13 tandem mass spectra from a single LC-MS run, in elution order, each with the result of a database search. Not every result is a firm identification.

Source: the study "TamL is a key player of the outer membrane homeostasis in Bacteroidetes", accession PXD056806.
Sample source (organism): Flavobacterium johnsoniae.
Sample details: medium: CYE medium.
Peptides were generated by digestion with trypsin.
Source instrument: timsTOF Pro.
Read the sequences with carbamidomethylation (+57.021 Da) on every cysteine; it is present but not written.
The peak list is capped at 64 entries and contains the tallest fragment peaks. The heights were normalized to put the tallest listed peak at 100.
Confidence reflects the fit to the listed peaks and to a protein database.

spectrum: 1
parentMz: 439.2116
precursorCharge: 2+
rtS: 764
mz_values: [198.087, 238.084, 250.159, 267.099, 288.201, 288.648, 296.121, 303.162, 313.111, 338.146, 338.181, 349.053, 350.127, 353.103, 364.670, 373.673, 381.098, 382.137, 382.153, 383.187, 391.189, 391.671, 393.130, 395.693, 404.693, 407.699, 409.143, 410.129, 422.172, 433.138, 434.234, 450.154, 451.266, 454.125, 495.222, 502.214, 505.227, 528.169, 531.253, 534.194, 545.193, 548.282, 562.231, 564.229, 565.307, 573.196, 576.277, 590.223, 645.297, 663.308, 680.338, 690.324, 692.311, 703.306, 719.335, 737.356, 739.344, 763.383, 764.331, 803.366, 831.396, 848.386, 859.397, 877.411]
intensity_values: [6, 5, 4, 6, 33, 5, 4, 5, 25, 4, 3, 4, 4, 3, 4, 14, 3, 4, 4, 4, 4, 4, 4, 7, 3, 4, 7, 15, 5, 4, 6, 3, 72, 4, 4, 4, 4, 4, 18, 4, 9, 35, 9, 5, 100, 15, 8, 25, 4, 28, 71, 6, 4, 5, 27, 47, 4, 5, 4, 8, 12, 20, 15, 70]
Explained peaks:
198.09  b3
288.20  y2
313.11  b4
409.14  b5-H2O
410.13  b5-NH3
434.23  y3-NH3
451.27  y3
548.28  y4-NH3
565.31  y4
573.20  b6-NH3
590.22  b6
663.31  y5-NH3
680.34  y5
703.31  b7
719.34  y6-H2O
737.36  y6
803.37  y7-NH3
877.41  prec
Top candidate: GT[Dehydrated]GDNYIR
Estimated probability: 0.90

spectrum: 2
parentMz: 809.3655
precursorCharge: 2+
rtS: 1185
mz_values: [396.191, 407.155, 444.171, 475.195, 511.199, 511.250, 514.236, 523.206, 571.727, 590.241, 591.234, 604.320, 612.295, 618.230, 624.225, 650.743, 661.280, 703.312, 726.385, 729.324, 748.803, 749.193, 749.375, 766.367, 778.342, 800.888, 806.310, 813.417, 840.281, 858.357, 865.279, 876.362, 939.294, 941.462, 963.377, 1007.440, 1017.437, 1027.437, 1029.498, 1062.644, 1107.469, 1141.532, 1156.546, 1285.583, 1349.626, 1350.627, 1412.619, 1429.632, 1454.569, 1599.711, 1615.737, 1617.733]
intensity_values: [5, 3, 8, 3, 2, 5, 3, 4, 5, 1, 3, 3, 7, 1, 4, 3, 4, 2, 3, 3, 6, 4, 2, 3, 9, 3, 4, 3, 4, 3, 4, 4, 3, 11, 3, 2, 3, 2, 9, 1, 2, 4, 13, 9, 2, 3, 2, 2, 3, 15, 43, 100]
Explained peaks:
444.17  b5-H2O
511.25  y4
590.24  b6
612.30  y5
806.31  b8
941.46  y8
1107.47  b11
1156.55  y10
1285.58  y11
1412.62  y13-NH3
1429.63  y13
1454.57  b14-NH3
Top candidate: STGSQ[Deamidated]QSESLTNYSK
Estimated probability: 0.99

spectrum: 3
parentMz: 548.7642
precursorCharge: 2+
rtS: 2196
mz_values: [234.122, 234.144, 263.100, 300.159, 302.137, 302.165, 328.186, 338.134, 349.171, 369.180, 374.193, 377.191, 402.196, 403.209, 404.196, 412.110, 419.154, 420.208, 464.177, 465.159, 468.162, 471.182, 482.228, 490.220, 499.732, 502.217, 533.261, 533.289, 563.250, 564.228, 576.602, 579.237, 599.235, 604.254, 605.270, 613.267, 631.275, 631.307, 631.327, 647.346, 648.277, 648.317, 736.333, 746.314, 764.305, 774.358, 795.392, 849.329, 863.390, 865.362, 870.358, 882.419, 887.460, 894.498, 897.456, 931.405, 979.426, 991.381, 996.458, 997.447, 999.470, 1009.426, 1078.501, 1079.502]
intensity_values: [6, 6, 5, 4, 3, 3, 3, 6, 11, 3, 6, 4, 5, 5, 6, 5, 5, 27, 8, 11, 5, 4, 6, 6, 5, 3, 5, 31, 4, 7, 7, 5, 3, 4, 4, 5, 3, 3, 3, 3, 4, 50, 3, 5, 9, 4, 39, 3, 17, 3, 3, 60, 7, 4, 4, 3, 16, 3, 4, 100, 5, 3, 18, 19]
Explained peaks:
234.14  y2
263.10  FD internal
302.14  b3
349.17  y3
402.20  y4-H2O
420.21  y4
465.16  N[Deamidated]SFD internal
490.22  y9-H2O++
533.29  y5
564.23  b5
648.32  y6
795.39  y7
863.39  b8
882.42  y8
979.43  y9-H2O
997.45  y9
Top candidate: VN[Deamidated]SFDLADSK
Estimated probability: 0.98

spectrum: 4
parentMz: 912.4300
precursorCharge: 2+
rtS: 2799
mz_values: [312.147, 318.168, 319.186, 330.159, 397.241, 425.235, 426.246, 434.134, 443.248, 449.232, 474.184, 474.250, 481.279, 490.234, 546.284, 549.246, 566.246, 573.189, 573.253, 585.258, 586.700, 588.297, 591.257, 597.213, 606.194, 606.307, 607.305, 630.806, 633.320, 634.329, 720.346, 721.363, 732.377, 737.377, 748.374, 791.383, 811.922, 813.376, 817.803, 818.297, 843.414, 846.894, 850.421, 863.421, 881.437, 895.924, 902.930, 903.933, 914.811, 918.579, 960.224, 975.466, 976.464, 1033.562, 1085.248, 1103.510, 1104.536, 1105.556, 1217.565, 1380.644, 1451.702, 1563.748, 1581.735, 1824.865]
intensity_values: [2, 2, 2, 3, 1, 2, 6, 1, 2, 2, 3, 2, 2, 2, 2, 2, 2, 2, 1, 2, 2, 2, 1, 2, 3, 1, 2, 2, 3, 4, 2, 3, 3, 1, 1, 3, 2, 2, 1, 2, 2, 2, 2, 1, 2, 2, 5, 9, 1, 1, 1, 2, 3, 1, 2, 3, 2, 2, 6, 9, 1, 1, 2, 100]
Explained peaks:
312.15  b3-H2O
318.17  y3
330.16  b3
425.24  b4-H2O
443.25  b4
546.28  y5
588.30  b5-H2O
606.31  b5
607.31  b5 isotope
633.32  y6
634.33  y6 isotope
720.35  b6
732.38  y7
843.41  y8-NH3
846.89  y15-NH3++
902.93  prec-H2O++
975.47  y9
976.46  y9 isotope
1103.51  y10
1217.57  y11
1380.64  y12
1563.75  y14-NH3
Top candidate: LESIYNQDQVSDIGNK selected as M+1
Estimated probability: 0.85

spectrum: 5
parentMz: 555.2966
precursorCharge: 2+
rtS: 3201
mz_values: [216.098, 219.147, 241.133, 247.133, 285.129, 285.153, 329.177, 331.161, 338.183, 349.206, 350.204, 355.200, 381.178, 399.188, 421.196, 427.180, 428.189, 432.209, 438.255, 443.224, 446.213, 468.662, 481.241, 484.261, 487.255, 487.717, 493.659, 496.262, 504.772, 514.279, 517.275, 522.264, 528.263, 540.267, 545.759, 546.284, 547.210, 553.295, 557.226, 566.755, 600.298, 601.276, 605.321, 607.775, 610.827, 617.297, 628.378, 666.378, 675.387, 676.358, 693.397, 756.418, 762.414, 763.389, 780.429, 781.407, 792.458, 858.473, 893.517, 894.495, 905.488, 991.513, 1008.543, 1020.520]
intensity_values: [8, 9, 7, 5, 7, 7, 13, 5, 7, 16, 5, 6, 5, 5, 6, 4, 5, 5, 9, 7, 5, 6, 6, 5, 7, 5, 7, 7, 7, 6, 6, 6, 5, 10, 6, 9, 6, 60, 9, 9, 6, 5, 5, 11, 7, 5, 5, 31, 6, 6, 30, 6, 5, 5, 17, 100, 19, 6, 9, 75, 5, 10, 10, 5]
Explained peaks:
216.10  b2
329.18  b3
349.21  y3
427.18  b4-NH3
496.26  y9-NH3++
504.77  y9++
540.27  b5-NH3
546.28  prec-H2O++
553.30  y5
666.38  y6
763.39  y7-H2O
781.41  y7
894.50  y8
991.51  y9-NH3
1008.54  y9
Top candidate: TNIN[Deamidated]LGFTTK
Estimated probability: 0.95

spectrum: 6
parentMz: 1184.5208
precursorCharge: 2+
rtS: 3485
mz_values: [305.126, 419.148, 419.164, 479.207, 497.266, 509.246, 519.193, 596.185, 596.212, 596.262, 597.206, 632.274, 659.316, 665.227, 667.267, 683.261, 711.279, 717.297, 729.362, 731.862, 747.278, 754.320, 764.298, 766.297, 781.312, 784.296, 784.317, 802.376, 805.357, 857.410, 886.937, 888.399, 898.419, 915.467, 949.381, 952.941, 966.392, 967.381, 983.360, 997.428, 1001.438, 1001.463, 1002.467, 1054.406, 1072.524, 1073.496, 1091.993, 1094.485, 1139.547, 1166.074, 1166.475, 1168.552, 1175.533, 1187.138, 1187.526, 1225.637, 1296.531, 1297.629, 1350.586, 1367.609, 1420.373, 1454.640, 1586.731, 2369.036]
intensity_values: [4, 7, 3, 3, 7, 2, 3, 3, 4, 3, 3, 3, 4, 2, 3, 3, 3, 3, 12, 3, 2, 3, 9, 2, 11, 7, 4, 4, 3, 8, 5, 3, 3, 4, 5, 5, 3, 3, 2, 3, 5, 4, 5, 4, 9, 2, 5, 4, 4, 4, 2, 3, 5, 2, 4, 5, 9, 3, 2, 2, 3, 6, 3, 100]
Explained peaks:
596.21  b5
665.23  b6-H2O
729.36  y6
764.30  b7-H2O
857.41  y7
886.94  y17++
949.38  b9-H2O
967.38  b9
1001.44  y19-NH3++
1001.46  y9
1002.47  y9 isotope
1054.41  b10
1072.52  y10
1168.55  y11-NH3
1175.53  prec-H2O++
1296.53  b12
1297.63  y12-NH3
1586.73  y15
Top candidate: ADYN[Deamidated]MSVGQSELASGQAYYNAK
Estimated probability: 0.55

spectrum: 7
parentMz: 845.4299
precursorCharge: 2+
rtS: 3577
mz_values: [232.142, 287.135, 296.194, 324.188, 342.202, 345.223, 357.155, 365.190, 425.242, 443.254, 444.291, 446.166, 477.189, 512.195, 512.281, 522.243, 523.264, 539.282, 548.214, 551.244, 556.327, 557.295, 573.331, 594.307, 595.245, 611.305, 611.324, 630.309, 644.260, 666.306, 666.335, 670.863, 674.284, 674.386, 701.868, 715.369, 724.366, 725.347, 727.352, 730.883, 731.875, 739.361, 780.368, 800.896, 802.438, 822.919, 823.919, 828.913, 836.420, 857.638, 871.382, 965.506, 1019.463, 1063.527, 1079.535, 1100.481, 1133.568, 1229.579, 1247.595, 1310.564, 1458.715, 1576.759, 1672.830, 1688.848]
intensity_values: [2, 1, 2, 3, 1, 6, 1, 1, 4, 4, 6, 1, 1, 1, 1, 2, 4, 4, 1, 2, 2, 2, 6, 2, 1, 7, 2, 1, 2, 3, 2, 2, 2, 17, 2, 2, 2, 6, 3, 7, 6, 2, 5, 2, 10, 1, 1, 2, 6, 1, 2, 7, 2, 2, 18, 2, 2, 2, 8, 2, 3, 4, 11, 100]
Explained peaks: none made
Top candidate: unidentified

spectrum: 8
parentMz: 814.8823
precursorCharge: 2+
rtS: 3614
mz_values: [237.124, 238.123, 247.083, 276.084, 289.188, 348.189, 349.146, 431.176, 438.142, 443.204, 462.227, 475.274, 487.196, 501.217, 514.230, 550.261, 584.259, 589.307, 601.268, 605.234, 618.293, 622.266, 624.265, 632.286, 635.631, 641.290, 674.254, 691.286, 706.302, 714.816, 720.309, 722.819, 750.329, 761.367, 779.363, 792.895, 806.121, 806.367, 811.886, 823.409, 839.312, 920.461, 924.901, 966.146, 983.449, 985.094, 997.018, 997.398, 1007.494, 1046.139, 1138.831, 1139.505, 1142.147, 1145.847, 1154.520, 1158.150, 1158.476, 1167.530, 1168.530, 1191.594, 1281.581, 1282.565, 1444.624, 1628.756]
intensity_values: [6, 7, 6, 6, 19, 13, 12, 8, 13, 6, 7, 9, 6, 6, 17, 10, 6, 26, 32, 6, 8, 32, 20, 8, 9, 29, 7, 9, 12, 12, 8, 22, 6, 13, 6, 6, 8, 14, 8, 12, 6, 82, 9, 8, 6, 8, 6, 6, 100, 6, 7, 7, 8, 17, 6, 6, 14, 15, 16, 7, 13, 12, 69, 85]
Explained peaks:
289.19  y3
348.19  b3
438.14  YNC internal
443.20  NWAA internal
462.23  b4
475.27  y4
584.26  y10++
589.31  y5
605.23  b5-NH3
622.27  b5
632.29  y11-H2O++
641.29  y11++
691.29  b6-H2O
722.82  y12++
806.37  prec-NH3++
823.41  y7
920.46  y8
1007.49  y9
1167.53  y10
1168.53  y10 isotope
1281.58  y11
1444.62  y12
1628.76  prec
Top candidate: LAYNCSPSFNWAAK
Estimated probability: 0.99

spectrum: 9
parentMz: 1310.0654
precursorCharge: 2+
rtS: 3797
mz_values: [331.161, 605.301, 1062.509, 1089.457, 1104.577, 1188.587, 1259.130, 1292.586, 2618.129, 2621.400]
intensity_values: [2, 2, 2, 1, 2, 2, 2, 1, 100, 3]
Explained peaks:
331.16  b3
1089.46  b10
2618.13  prec
Top candidate: KSDEINDEGTNSMMSDFIAEQEK selected as M+1
Estimated probability: 0.55

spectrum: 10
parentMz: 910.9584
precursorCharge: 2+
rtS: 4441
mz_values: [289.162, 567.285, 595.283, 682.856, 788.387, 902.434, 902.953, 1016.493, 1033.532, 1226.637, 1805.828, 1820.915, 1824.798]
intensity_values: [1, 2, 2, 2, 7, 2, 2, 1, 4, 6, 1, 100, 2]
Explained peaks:
289.16  y2
567.29  a5
595.28  b5
788.39  y7
1016.49  y9
1033.53  b9
1226.64  y11
1820.92  prec
Top candidate: NTIEHPILDPSVTDNR
Estimated probability: 0.90

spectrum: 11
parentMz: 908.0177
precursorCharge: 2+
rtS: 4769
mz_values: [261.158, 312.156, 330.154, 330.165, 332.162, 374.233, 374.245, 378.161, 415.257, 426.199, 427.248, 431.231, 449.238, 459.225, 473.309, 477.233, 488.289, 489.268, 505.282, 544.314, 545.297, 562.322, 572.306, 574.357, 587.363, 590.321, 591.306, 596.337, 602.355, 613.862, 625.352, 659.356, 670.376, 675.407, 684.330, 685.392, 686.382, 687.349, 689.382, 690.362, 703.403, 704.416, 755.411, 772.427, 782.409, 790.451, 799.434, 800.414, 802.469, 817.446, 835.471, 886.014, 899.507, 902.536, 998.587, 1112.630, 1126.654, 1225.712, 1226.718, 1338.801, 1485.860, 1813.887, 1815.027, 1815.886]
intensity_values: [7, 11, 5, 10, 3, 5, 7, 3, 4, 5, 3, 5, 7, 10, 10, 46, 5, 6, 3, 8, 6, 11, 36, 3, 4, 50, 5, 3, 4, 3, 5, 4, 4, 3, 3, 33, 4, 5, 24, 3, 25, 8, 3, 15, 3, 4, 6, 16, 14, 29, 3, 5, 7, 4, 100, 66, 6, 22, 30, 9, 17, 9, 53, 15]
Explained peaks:
261.16  FI internal
312.16  b3-H2O
330.17  b3
374.25  y3
449.24  a4
459.23  b4-H2O
473.31  y4
477.23  b4
488.29  FILN internal
562.32  a5
572.31  b5-H2O
590.32  b5
602.36  y5
625.35  PVLSEV internal
675.41  a6
685.39  b6-H2O
689.38  y6
703.40  b6
799.43  b7-H2O
800.41  b7-NH3
802.47  y7
817.45  b7
899.51  prec-NH3++
998.59  y9
1112.63  y10
1126.65  b10
1225.71  y11
1226.72  y11 isotope
1338.80  y12
1485.86  y13
1815.03  prec
Top candidate: ETVFILNPVLSEVQVK
Estimated probability: 0.99

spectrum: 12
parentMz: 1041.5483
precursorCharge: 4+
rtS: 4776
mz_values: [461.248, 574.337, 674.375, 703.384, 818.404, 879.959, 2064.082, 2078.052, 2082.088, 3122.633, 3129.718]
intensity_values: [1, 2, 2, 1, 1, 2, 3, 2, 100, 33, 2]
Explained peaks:
2064.08  b18-H2O
2082.09  b18
Top candidate: ELFSGLERPAIIYHDNIIYFFEDTILYTYHLKTK
Estimated probability: 0.60

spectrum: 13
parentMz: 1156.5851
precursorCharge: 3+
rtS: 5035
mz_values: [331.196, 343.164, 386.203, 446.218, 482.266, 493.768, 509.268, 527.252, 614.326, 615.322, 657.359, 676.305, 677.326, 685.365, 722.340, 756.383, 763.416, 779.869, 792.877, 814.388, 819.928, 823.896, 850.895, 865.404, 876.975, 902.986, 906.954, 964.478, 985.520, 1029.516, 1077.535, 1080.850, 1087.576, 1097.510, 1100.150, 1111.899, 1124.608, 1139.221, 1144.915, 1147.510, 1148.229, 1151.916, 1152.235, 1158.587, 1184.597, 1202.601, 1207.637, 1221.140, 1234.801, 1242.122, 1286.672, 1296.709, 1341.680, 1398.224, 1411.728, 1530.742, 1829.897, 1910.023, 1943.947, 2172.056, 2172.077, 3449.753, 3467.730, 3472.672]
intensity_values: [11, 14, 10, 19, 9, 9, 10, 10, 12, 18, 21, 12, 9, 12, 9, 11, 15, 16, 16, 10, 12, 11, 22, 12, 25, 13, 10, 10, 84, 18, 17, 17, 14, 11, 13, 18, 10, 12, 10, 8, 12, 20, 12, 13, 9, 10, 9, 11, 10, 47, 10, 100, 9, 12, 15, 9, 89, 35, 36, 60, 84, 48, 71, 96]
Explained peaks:
331.20  y3
343.16  NLD internal
386.20  y7-H2O++
446.22  y4
657.36  b7
676.31  y6
819.93  y15++
902.99  y17-H2O++
985.52  y9
1087.58  y21-NH3++
1124.61  y22++
1296.71  y12
1411.73  y13
1829.90  b19
1910.02  y18
1943.95  b20
2172.06  b22
3467.73  prec
Top candidate: TIGIGNTN[Deamidated]DEFGGPLASAINLDPLTPVIETDPSK
Estimated probability: 0.75